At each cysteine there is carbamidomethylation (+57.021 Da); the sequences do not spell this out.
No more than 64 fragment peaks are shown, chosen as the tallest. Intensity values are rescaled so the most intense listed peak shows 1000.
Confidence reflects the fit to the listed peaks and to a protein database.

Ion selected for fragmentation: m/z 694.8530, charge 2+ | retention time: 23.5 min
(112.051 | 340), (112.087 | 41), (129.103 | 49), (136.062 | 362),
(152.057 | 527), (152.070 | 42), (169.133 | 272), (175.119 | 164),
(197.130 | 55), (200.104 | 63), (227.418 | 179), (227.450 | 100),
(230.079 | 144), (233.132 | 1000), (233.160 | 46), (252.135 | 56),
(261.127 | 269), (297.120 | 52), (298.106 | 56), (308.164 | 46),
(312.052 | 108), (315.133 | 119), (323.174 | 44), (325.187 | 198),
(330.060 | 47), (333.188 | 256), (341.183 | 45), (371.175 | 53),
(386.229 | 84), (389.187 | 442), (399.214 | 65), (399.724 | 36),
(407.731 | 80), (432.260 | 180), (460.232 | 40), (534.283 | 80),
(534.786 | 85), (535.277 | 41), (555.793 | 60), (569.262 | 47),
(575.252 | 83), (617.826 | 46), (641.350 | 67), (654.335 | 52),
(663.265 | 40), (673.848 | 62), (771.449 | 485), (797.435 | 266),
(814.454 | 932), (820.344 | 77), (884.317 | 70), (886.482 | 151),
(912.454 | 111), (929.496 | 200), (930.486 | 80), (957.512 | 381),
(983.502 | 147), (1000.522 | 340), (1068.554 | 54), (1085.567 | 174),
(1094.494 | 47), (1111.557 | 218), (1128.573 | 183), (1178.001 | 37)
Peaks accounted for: y1 +R 175.119; y3 +SA 333.188; y4 +V 432.260; y7 +PNK(+43.01) 814.454; y7++ 407.731; y9 +AD 1000.522; y10 +Q 1128.573; b2 +M(+15.99)L 261.127; b3 +Q 389.187; b5 +AD 575.252; y7-NH3 797.435; y7-NH3++ 399.214; y8-NH3 912.454; y9-NH3 983.502; y10-NH3 1111.557; y10-H2O++ 555.793; b2-CH4SO 197.130; b3-CH4SO 325.187; b3-H2O 371.175; a2 233.132; QA internal 200.104; QAD internal 315.133; imm R-NH3 112.087
Candidates:
* M(+15.99)LQADPNK(+43.01)VSAR, probability 85%
Mods: oxidation on M1 and carbamylation on K8
Elemental formula: C56H97N19O20S
Theoretical neutral mass: 1387.6878 Da
Precursor mass error: +2.6 ppm
Explained intensity: 52%
Protein match: RNA-splicing ligase RtcB homolog (RTCB, Q9Y3I0)
Taxon: Homo sapiens
Residues the ladder does not order: M1-L2, A4-D5, P6-K8, S10-A11

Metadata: Biological source: Homo sapiens. Sample details: strain: HEK293T; material: cells; genotype: nuclear polyG-EGFP overexpression; treatment: transfection with polyG-EGFP plasmid; time: 48 hours post transfection; extract: purified sarcosyl-insoluble inclusion fraction. Proteins were proteolysed with trypsin. Setup: timsTOF Pro, HCD.